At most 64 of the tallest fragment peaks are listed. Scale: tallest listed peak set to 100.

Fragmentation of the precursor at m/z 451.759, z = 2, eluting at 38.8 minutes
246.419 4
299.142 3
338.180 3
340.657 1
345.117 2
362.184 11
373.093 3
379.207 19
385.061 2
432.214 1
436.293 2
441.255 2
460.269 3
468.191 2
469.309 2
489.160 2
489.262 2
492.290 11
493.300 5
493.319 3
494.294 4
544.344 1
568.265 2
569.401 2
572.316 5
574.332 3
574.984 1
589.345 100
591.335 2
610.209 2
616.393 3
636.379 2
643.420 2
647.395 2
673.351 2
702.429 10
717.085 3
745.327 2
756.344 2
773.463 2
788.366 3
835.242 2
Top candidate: EALPIFGR
Estimated probability: 99%
Alternative assignments: none close
Elemental formula: C42H67N11O11
Calculated mass: 901.5022 Da
Bond coverage: 5 of 7
Protein: FAD-dependent dehydrogenase (CCNA_01490, A0A0H3C7H0)
Precursor neutral mass: 901.503 Da
Interpreted peaks: 362.184 = y(3)-NH3, 379.207 = y(3), 492.290 = y(4), 572.316 = y(5)-NH3, 589.345 = y(5), 702.429 = y(6), 773.463 = y(7)

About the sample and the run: Sample origin: Caulobacter vibrioides NA1000. Proteins were subjected to digestion with trypsin. The spectra were recorded on timsTOF Pro.